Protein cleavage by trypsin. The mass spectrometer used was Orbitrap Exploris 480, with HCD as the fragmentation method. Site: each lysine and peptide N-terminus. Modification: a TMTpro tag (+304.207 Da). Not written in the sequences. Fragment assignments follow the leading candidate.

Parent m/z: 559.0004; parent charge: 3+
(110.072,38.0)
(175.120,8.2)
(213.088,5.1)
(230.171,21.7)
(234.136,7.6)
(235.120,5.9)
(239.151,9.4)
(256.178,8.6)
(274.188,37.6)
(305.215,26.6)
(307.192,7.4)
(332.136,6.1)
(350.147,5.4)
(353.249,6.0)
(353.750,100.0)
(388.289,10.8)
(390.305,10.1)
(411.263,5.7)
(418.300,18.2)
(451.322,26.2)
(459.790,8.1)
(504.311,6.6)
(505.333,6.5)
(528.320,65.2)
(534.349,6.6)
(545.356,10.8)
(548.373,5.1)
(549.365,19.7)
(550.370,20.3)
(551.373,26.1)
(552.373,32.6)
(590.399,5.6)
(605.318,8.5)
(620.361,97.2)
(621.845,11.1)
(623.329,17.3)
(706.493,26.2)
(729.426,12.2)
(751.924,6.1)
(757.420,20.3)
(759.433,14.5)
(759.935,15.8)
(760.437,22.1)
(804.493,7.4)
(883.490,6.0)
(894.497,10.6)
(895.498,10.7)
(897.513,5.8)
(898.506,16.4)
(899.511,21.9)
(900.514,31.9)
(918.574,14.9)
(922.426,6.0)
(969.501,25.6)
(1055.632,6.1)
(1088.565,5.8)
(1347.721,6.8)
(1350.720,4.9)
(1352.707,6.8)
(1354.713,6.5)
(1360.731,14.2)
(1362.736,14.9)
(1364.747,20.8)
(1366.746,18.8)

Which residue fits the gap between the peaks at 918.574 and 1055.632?
The residue matching the gap of 137.058 is histidine (H), residue mass 137.059.

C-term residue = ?
Lysine (K).

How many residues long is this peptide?
The peptide has 9 residues.

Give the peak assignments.
- y1+, 451.322
- y3+, 706.493
- y3++, 353.750
- y4++, 411.263
- y5+, 918.574
- y5++, 459.790
- y6+, 1055.632
- y6++, 528.320
- b1+, 418.300
- b2+, 505.333
- b3+, 620.361
- b4+, 757.420
- b6+, 969.501
- y2-NH3+, 590.399
- y4-NH3+, 804.493
- a1+, 390.305
- a4+, 729.426
- int PD, 213.088
- int HP, 235.120
- int VR, 256.178
- int DHP, 350.147
- imm(H), 110.072
- cleaved tag, 305.215

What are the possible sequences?
LSDHPDVRK [very high]

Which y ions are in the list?
y1, y3, y4, y5 and y6.

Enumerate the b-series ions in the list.
b1, b2, b3, b4 and b6.

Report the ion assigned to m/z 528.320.
What appears at m/z 528.320 is y6++, namely the last 6 residues (HPDVRK), charge 2+.